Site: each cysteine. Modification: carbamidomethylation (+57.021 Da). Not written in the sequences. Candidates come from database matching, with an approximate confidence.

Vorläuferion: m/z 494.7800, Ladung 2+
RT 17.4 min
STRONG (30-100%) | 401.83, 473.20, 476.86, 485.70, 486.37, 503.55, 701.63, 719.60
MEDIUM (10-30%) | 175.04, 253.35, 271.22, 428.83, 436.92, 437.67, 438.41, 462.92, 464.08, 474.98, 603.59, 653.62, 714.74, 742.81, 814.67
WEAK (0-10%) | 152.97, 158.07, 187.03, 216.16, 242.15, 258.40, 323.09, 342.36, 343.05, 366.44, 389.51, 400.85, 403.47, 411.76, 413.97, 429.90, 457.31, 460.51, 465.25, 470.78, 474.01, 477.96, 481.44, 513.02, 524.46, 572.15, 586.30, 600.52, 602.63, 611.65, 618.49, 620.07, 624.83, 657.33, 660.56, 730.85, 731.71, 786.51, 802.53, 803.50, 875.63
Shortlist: {"LRTDNTIR": "90%"}
PTMs: none | Molecular formula: C40H73N15O14 | Calculated monoisotopic mass: 987.5461 Da | Cleavages seen: 7 of 7
Explained peaks:
y4: 503.55
parent-18(2+): 485.70
y6: 719.60
b6: 701.63
b2-17: 253.35
b7: 814.67
y7(2+): 438.41
b5: 600.52
y7: 875.63
y5: 618.49
y3: 389.51

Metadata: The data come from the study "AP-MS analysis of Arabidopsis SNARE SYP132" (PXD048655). The sample was taken from Arabidopsis thaliana. Proteins were cut into peptides with trypsin. The instrument in this experiment was LTQ Orbitrap Elite; ions were fragmented by CID. Expect fragment mass errors of up to 0.5 m/z.